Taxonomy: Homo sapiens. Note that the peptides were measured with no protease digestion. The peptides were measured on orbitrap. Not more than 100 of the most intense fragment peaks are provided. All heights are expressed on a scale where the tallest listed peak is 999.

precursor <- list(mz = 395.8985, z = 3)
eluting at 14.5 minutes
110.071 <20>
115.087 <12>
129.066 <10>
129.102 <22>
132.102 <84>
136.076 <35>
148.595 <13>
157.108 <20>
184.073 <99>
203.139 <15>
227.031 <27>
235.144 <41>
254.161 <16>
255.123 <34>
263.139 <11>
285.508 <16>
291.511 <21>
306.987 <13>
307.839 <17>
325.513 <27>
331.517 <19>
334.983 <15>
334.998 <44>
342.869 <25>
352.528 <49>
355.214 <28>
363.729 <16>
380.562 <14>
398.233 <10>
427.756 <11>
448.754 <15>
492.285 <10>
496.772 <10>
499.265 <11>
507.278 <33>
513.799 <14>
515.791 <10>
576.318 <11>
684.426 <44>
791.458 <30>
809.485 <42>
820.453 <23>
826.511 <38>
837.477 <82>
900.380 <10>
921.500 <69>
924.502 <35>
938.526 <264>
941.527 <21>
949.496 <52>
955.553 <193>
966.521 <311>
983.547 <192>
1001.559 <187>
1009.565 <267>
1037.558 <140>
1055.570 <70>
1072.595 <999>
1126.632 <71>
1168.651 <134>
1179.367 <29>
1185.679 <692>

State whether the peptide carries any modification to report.
No modifications to list.

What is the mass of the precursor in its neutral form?
1184.674 Da, calculated as (m/z − 1.00728) × 3.

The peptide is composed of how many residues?
It contains 9 residues.

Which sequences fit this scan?
RRKERQEAL, probability 99%

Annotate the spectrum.
132.102: y1, 203.139: y2, 157.108: b2^2+, 363.729: b5^2+, 427.756: b6^2+, 983.547: b7, 492.285: b7^2+, 148.595: b2-NH3^2+, 355.214: b5-NH3^2+, 837.477: b6-NH3, 966.521: b7-NH3, 1037.558: b8-NH3, 955.553: a7, 1185.679: parent

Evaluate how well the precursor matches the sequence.
The mass error is -0.1 ppm, as the calculated m/z is 395.8985.

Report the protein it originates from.
Chromatin assembly factor 1 subunit A (CHAF1A, Q13111), residues 407 to 415.

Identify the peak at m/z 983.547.
m/z 983.547 is labelled b7, which refers to the first 7 residues (RRKERQE), charge 1+.

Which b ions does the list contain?
b2, b5, b6 and b7.